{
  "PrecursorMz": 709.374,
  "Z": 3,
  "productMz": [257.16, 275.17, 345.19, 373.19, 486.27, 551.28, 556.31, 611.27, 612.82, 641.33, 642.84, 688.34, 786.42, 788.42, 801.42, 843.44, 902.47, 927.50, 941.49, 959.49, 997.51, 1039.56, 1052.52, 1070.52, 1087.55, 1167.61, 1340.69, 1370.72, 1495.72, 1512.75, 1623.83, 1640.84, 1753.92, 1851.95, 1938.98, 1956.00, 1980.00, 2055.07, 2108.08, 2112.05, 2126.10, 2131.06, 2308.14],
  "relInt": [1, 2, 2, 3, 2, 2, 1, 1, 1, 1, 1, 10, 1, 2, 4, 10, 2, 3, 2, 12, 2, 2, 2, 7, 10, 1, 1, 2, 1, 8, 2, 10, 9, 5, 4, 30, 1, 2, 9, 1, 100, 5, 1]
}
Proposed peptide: AVCVLKGDGPVQGTIHFEQK
Match confidence: 99%
Next best: none
PTMs: none
Formula: C94H152N26O28S
Calculated mass: 2125.0990 Da
Intensity explained: 88%
Bonds covered: 15 of 19
Source protein: Superoxide dismutase [Cu-Zn] (Sod1, P08228)
Position in protein: 5-24
Protein's organism: Mus musculus
Observed mass: 2125.100 Da
Order not fixed by the main ion series: C3-V4, G7-D8, P10-V11, F17-E18
Assignments: 2126.10 = precursor | 1956.00 = y18 | 959.49 = y8 | 688.34 = y5 | 843.44 = b9 | 1640.84 = y15 | 1087.55 = y9 | 1753.92 = y16 | 1512.75 = y14 | 1070.52 = y9-17 | 1851.95 = b18 | 801.42 = y6 | 1938.98 = y18-17 | 373.19 = b4 | 551.28 = y4 | 2055.07 = y19 | 486.27 = b5 | 941.49 = y8-18 | 1039.56 = b11 | 275.17 = y2 | 902.47 = y7 | 345.19 = a4 | 788.42 = b16^2 | 1340.69 = y12 | 1167.61 = b12 | 257.16 = y2-18 | 1495.72 = y14-17 | 1980.00 = b19 | 612.82 = b13^2 | 786.42 = b8

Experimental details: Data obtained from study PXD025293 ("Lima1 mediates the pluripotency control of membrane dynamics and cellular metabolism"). Organism: Mus musculus. The study examines the role of Lima1 in mouse embryos and pluripotent stem cells, including its control by the naive pluripotency circuit and its function in membrane blebbing and mitochondrial energetics. This proteomics dataset identifies potential Lima1 interactors by proximity-dependent biotinylation followed by enrichment of biotinylated peptides. Experimental condition: treatment: proximity-dependent biotinylation of Lima1 interactors; extract: anti-biotin antibody enrichment of biotinylated peptides. Enzyme: trypsin. The instrument in this experiment was timsTOF Pro. Note that fragments of known charge are reported as if singly charged.